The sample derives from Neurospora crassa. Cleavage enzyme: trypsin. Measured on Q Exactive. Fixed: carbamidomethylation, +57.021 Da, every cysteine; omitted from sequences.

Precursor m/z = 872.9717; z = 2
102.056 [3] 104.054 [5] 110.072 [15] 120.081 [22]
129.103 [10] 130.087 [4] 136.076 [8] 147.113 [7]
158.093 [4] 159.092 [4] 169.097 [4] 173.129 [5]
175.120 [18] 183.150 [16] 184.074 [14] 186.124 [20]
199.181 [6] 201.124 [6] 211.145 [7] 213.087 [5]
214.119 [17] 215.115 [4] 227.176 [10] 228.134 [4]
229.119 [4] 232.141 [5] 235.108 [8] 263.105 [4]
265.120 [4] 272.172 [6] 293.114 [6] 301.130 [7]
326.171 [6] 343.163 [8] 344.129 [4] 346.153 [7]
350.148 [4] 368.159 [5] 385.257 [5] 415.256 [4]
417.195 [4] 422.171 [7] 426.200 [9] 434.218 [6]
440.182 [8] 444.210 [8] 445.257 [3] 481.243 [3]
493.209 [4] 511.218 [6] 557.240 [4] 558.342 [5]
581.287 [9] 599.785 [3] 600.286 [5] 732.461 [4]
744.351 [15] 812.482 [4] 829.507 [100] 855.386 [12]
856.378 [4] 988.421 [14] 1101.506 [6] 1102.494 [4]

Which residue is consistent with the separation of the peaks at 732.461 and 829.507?
For a gap of 97.046, the match is proline (P), with residue mass 97.053.

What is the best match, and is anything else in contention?
NVETMLLDPPHILPR
Probability: 99%

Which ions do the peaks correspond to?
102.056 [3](imm E) 104.054 [5](imm M) 110.072 [15](imm H) 120.081 [22](n/a)
129.103 [10](n/a) 130.087 [4](n/a) 136.076 [8](n/a) 147.113 [7](n/a)
158.093 [4](y1-NH3) 159.092 [4](n/a) 169.097 [4](n/a) 173.129 [5](n/a)
175.120 [18](y1) 183.150 [16](int. LP-CO) 184.074 [14](n/a) 186.124 [20](a2)
199.181 [6](int. LL-CO) 201.124 [6](int. VE-CO) 211.145 [7](int. LP) 213.087 [5](int. DP)
214.119 [17](b2) 215.115 [4](n/a) 227.176 [10](int. LL) 228.134 [4](n/a)
229.119 [4](int. VE) 232.141 [5](n/a) 235.108 [8](n/a) 263.105 [4](n/a)
265.120 [4](n/a) 272.172 [6](y2) 293.114 [6](n/a) 301.130 [7](n/a)
326.171 [6](int. LDP) 343.163 [8](b3) 344.129 [4](n/a) 346.153 [7](n/a)
350.148 [4](n/a) 368.159 [5](n/a) 385.257 [5](y3) 415.256 [4](y7 2+)
417.195 [4](n/a) 422.171 [7](n/a) 426.200 [9](b4-H2O) 434.218 [6](n/a)
440.182 [8](n/a) 444.210 [8](b4) 445.257 [3](int. PPHI) 481.243 [3](n/a)
493.209 [4](n/a) 511.218 [6](n/a) 557.240 [4](b5-H2O) 558.342 [5](int. PPHIL)
581.287 [9](n/a) 599.785 [3](n/a) 600.286 [5](n/a) 732.461 [4](y6)
744.351 [15](n/a) 812.482 [4](y7-NH3) 829.507 [100](y7) 855.386 [12](n/a)
856.378 [4](n/a) 988.421 [14](n/a) 1101.506 [6](n/a) 1102.494 [4](n/a)

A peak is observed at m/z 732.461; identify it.
Peak at m/z 732.461, assigned y6: the last 6 residues (PHILPR), charge 1+.

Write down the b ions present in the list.
b2, b3 and b4.

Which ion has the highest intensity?
The peak at m/z 829.507 is assigned to y7, which represents the last 7 residues (PPHILPR), charge 1+.